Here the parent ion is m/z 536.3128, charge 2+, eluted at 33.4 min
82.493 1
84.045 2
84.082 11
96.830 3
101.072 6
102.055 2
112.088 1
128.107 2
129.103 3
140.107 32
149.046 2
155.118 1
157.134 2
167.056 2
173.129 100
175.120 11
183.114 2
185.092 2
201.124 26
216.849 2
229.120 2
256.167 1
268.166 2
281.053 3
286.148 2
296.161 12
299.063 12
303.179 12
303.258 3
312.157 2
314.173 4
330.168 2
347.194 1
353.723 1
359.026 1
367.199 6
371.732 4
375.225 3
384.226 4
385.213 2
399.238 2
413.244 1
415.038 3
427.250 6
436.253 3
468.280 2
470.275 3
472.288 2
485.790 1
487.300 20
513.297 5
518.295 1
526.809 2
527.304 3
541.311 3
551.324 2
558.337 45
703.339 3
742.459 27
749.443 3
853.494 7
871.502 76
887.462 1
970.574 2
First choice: TVEK(prop)AK(prop)QR
Assignment confidence: high
Next best: none found
Modified residues: propionylation on K4 and propionylation on K6; Chemical formula: C46H82N14O15; Calculated mass: 1070.6084 Da; Mass error: +2.5 ppm; Matched intensity: 76%; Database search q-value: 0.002; Protein match: Aldehyde dehydrogenase X, mitochondrial (ALDH1B1, P30837); Species: Homo sapiens; Neutral mass: 1070.611 Da; Residues whose order the peaks leave open: none
Fragment annotation:
173.129 → a2
871.502 → y6
558.337 → y4
742.459 → y5
201.124 → b2
487.300 → y3
303.179 → y2
296.161 → int. EK(prop)-18
175.120 → y1
853.494 → y6-18
101.072 → Q immonium
427.250 → y6-18(2+)
314.173 → int. EK(prop)
371.732 → y5(2+)
384.226 → int. AK(prop)Q
470.275 → y3-17
527.304 → parent-18(2+)
436.253 → y6(2+)
541.311 → y4-17
330.168 → b3
84.045 → E-18 immonium
183.114 → b2-18
102.055 → E immonium
312.157 → b3-18
970.574 → y7
229.120 → int. VE
485.790 → y7(2+)
256.167 → int. K(prop)A
112.088 → R-17 immonium
413.244 → int. VEK(prop)

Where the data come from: The sample was taken from Homo sapiens. The sample: strain: U2OS; material: cells (histone gel bands from total extract). Digest: trypsin. Data were collected with HCD fragmentation on Q Exactive HF.